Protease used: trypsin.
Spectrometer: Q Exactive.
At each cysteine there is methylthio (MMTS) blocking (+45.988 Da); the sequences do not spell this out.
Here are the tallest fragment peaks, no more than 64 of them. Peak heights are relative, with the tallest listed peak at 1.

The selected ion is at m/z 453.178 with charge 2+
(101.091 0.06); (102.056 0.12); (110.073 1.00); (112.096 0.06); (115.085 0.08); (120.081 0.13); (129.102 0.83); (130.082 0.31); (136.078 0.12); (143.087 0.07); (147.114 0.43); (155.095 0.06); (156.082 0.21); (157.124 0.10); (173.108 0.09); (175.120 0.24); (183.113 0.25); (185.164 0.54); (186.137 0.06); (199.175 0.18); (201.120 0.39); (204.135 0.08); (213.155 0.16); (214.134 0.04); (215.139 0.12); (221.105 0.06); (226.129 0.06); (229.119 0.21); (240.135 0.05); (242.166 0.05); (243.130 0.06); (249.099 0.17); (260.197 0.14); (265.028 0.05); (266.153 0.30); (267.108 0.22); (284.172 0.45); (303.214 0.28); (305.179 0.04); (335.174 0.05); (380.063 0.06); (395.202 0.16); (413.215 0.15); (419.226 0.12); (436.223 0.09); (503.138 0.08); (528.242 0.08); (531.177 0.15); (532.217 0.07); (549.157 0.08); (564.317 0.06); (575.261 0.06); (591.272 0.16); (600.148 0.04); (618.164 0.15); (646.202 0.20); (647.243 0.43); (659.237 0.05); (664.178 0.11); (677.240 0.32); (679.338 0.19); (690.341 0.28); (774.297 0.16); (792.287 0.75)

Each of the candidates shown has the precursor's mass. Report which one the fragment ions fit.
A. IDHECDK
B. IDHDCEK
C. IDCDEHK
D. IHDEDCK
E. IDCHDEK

C, peptide IDCDEHK. Matching b and y ions: 3 for A, 3 for B, 6 for C, 1 for D and 4 for E.

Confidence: probable
Annotation: 102.056 = Imm-E, 110.073 = Imm-H, 129.102 = y(1)-H2O, 147.114 = y(1), 229.119 = b(2), 284.172 = y(2), 395.202 = y(3)-H2O, 413.215 = y(3), 528.242 = y(4), 677.240 = y(5)